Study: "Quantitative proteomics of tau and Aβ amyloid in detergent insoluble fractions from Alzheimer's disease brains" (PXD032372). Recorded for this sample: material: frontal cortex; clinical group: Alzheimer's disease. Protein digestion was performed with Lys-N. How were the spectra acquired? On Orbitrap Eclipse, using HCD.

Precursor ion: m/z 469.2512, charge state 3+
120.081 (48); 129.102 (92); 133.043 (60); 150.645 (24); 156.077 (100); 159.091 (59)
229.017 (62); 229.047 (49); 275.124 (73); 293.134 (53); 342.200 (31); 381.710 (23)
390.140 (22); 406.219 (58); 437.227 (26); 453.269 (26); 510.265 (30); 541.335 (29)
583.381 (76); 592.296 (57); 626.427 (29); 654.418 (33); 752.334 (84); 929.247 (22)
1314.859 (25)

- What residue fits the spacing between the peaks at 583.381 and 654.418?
  The spacing comes out at 71.037. That corresponds to alanine (A), residue mass 71.037.

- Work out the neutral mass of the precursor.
  1404.732 Da, the result of (m/z minus 1.00728) times 3.

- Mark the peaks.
  156.08 y1
293.13 y2
406.22 y3
592.30 y4
752.33 y5
583.38 b5
654.42 b6
275.12 y2-H2O
453.27 b4-NH3
626.43 a6
342.20 LLD internal
437.23 WIH internal
133.04 imm C(cam)
159.09 imm W

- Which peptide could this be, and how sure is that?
  KLLDIAC(cam)WIHH (0.99)

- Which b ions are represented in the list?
  b5 and b6.

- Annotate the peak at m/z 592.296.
  m/z: 592.296 | Ion: y4 | Description: the last 4 residues (WIHH), charge 1+

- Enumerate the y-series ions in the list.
  y1, y2, y3, y4 and y5.